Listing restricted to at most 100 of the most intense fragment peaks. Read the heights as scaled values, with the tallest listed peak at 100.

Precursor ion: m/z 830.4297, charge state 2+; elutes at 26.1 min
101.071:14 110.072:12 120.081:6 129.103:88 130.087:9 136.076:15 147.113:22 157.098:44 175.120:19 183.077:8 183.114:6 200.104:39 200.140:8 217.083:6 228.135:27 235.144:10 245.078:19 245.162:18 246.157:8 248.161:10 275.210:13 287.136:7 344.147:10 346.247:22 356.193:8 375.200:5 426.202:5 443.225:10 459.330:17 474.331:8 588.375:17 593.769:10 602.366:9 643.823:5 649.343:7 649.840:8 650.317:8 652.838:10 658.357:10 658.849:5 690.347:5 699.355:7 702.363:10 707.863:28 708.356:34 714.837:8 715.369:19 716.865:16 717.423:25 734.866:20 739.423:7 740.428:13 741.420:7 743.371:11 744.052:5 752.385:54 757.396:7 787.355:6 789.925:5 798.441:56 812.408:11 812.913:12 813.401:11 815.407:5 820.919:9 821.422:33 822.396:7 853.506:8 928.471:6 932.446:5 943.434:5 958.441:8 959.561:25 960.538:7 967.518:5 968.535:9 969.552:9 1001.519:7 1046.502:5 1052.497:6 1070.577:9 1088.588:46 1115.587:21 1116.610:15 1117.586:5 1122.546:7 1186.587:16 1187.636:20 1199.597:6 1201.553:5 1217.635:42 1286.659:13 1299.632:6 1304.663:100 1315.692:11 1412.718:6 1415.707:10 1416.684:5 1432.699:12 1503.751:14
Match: GVAQSEEEIEEIAKK (confident, 99%)
Chemical formula: C70H118N18O28
Monoisotopic mass: 1658.8363 Da
Precursor mass error: +5.1 ppm
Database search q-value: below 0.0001
Protein: Arginine--tRNA ligase (argS, Q6LYG5)
Peak assignments:
imm(Q): 101.07
a2: 129.10
y1-NH3: 130.09
y1: 147.11
b2: 157.10
int AQ: 200.10
a3: 200.14
int SE: 217.08
b3: 228.14
y2: 275.21
int AQS: 287.14
y3: 346.25
b4: 356.19
b5-NH3: 426.20
b5: 443.23
y4: 459.33
y5: 588.38
y11-H2O(2+): 643.82
y11(2+): 652.84
y12-H2O(2+): 707.86
y12-NH3(2+): 708.36
y12(2+): 716.87
y6: 717.42
y13-H2O(2+): 743.37
y13(2+): 752.39
p-H2O(2+): 821.42
b9: 943.43
y9-H2O: 1070.58
y9: 1088.59
y10: 1217.64
y11-H2O: 1286.66
y11: 1304.66
y12-NH3: 1415.71
y13: 1503.75

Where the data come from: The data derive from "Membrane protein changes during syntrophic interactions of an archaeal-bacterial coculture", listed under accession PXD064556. Species listed for the study: Nitratidesulfovibrio vulgaris str. Hildenborough and Methanococcus maripaludis S2. Recorded for this sample: material: whole cells; medium: CCMA medium, anaerobic, 37 °C; time: stationary phase. The digestion used trypsin. Which instrument and fragmentation? Orbitrap Exploris 480 and HCD.